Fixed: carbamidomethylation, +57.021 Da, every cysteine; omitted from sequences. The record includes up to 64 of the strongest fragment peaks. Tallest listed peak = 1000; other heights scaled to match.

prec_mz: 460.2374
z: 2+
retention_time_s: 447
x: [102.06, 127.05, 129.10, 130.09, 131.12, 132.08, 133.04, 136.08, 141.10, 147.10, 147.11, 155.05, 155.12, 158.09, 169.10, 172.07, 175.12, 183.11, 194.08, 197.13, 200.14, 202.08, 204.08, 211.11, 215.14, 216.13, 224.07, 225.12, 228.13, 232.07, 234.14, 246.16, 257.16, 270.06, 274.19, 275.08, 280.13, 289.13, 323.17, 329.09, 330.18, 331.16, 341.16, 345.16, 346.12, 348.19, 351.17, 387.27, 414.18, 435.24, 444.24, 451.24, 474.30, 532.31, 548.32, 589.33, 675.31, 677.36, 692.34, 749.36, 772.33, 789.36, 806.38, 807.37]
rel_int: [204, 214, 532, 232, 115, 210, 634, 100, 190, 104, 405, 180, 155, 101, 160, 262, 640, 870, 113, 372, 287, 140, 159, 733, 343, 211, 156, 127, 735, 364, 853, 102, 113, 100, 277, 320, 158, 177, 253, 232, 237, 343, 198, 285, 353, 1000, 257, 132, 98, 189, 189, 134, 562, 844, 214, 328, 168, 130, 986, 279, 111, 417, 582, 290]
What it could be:
1) LNCALNSK: confident
Modified residues: only the fixed ones; Chemical formula: C37H66N12O13S; Theoretical neutral mass: 918.4593 Da; Mass error: +1.0 ppm; Share of listed intensity explained: 55%; Bond coverage: 6 of 7; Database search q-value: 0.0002; Protein match: Calcium-transporting ATPase (CHLRE_12g505350v5, A0A2K3D2Z5); Protein's organism: Chlamydomonas reinhardtii; Order not fixed by the main ion series: A4-L5
What each peak is:
129.10  y_1-H2O
130.09  y_1-NH3
133.04  immonium C(cam)
147.11  y_1
200.14  a_2
202.08  int. NS
204.08  int. CA-CO
211.11  b_2-NH3
216.13  y_2-H2O
228.13  b_2
232.07  int. CA
234.14  y_2
275.08  int. NC
330.18  y_3-H2O
331.16  y_3-NH3
345.16  int. CAL
346.12  int. NCA
348.19  y_3
444.24  y_4-NH3
532.31  y_5
675.31  y_6-NH3
692.34  y_6
789.36  y_7-NH3
806.38  y_7

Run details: The sample originates from Chlamydomonas reinhardtii. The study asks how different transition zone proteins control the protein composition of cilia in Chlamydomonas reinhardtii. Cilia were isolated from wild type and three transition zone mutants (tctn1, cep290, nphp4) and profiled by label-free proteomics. Sample conditions: strain: 21gr (CC-1690, mt+); genotype: wild type; material: cilia. enzyme=trypsin. Spectra from Q Exactive HF, fragmentation method HCD.